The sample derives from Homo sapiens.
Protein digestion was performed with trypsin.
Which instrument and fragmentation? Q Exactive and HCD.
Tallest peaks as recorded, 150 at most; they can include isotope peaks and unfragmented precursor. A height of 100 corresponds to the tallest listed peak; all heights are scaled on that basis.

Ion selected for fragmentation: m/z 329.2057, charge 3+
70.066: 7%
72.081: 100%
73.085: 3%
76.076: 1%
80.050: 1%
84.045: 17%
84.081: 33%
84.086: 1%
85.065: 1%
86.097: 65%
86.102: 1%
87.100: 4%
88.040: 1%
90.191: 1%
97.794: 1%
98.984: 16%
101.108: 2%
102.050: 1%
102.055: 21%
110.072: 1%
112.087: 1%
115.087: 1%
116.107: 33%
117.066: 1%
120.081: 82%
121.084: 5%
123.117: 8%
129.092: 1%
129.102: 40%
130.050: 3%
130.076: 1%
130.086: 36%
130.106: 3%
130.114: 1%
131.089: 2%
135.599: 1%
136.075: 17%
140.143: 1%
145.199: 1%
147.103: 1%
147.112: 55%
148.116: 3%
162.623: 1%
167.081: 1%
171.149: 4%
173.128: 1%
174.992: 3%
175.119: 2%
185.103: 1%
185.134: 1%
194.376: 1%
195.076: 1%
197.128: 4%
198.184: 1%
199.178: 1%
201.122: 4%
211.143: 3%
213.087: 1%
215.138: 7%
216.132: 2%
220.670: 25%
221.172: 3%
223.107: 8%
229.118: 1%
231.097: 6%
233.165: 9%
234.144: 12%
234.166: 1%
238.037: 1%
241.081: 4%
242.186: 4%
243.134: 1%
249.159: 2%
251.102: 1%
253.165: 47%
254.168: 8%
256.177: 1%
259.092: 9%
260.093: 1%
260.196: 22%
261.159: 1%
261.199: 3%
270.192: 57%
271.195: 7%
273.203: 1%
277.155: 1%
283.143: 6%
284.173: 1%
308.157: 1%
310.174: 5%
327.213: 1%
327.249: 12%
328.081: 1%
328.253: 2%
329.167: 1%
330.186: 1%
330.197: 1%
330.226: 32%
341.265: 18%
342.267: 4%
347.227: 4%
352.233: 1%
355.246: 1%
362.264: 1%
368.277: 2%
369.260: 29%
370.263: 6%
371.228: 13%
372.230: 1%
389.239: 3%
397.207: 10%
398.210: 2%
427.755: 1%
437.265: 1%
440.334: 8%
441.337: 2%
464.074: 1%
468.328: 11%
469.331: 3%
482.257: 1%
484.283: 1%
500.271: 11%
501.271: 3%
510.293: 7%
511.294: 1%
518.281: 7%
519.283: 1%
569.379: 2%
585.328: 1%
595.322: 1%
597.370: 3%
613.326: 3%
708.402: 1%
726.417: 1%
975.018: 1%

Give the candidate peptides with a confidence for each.
LRVVEELK
How sure: very strong, 99%
Alternative assignments: n/a

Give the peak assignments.
147.112: y(1); 260.196: y(2); 389.239: y(3); 518.281: y(4); 270.192: b(2); 135.599: b(2)++; 369.260: b(3); 185.134: b(3)++; 468.328: b(4); 597.370: b(5); 726.417: b(6); 129.102: y(1)-H2O; 130.086: y(1)-NH3; 242.186: y(2)-H2O; 371.228: y(3)-H2O; 500.271: y(4)-H2O; 427.755: y(7)-H2O++; 253.165: b(2)-NH3; 352.233: b(3)-NH3; 708.402: b(6)-H2O; 341.265: a(3); 440.334: a(4); 569.379: a(5); 201.122: int. VE-CO; 215.138: int. EL-CO; 229.118: int. VE; 231.097: int. EE-CO; 241.081: int. EE-H2O; 243.134: int. EL; 256.177: int. RV; 259.092: int. EE; 355.246: int. RVV; 484.283: int. RVVE; 72.081: imm. V; 84.045: imm. E-H2O; 84.081: imm. K-NH3; 86.097: imm. L/I; 101.108: imm. K; 102.055: imm. E; 112.087: imm. R-NH3; 73.085: imm. V isotope; 87.100: imm. L/I isotope; 131.089: y(1)-NH3 isotope; 148.116: y(1) isotope; 254.168: b(2)-NH3 isotope; 260.093: int. EE isotope; 261.199: y(2) isotope; 271.195: b(2) isotope; 342.267: a(3) isotope; 370.263: b(3) isotope; 372.230: y(3)-H2O isotope; 441.337: a(4) isotope; 469.331: b(4) isotope; 501.271: y(4)-H2O isotope; 519.283: y(4) isotope

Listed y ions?
y1, y2, y3 and y4.

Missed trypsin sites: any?
Number missed: 1, directly after R2.

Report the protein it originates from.
Chondroadherin (CHAD, O15335), residues 218 to 225.

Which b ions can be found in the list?
b2, b3, b4, b5 and b6.